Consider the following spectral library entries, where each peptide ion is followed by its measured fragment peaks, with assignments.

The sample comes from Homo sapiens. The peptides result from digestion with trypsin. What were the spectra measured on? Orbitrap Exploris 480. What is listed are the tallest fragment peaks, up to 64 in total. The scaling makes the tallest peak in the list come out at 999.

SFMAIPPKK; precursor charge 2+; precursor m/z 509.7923
(101.071, 158); (101.107, 66) "immonium K"; (102.055, 183); (104.053, 425) "immonium M"; (110.071, 453);
(120.081, 576) "immonium F"; (129.066, 63); (129.102, 999) "y1-H2O+"; (129.114, 67); (130.086, 247) "y1-NH3+";
(136.075, 269); (147.113, 352) "y1+"; (166.061, 77); (169.097, 140); (173.128, 567);
(175.120, 87); (179.117, 68); (185.165, 163); (195.150, 220); (201.124, 98);
(203.084, 98); (207.112, 726) "a2+"; (213.159, 66); (223.144, 122); (226.155, 122);
(226.255, 114); (235.115, 417); (244.138, 61); (244.165, 307); (266.124, 65);
(284.138, 77); (291.662, 71); (294.178, 187); (323.207, 122) "int. PPK"; (326.173, 140);
(335.176, 83); (335.674, 67); (341.218, 129); (345.223, 73); (354.167, 112);
(366.149, 155) "b3+"; (372.263, 79) "y3+"; (385.710, 101); (393.247, 61); (394.710, 83);
(399.709, 91); (408.711, 62); (421.246, 100); (437.188, 89) "b4+"; (469.312, 813) "y4+";
(477.244, 79); (492.283, 87); (517.276, 132); (561.339, 83); (582.301, 79);
(582.407, 64) "y5+"; (653.444, 70) "y6+"; (669.347, 65); (745.385, 64); (768.440, 116);
(784.478, 177) "y7+"; (798.409, 62); (806.391, 146); (816.411, 90)
How sure: 99%

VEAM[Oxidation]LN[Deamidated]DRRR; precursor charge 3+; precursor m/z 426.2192
(101.071, 999); (102.055, 194) "immonium E"; (110.071, 74); (115.086, 114); (120.080, 261);
(129.065, 568); (129.102, 432); (130.086, 66); (143.081, 90); (143.118, 343);
(145.097, 74); (147.112, 99); (155.081, 109); (171.076, 112); (175.118, 454) "y1+";
(186.123, 131); (201.123, 601) "a2+"; (228.097, 63); (229.118, 220) "b2+"; (229.639, 122);
(244.163, 192) "y3++"; (284.158, 250); (292.672, 139) "y4-H2O++"; (293.169, 107); (301.677, 313) "y4++";
(303.173, 63); (343.677, 121); (350.185, 111) "y5-H2O++"; (350.681, 62); (356.191, 117);
(359.190, 66) "y5++"; (437.894, 82); (438.225, 98); (441.245, 67); (443.894, 176);
(458.272, 435); (462.755, 79); (464.253, 70); (466.248, 61); (474.759, 175);
(482.269, 137); (483.763, 222); (484.261, 250); (492.770, 342) "y8-CH4SO++"; (506.758, 108);
(515.762, 125) "y8-H2O++"; (516.263, 154) "y8-H2O++ isotope"; (524.768, 267) "y8++"; (527.269, 65); (539.279, 228);
(542.257, 96) "b5-H2O+"; (548.285, 245); (557.291, 302) "y9-CH4SO++"; (571.280, 157); (580.286, 191) "y9-H2O++";
(587.313, 72); (589.288, 218) "y9++"; (608.818, 71); (644.335, 355); (656.333, 103);
(665.339, 487); (686.346, 92); (788.425, 124); (974.485, 220)
How sure: 98%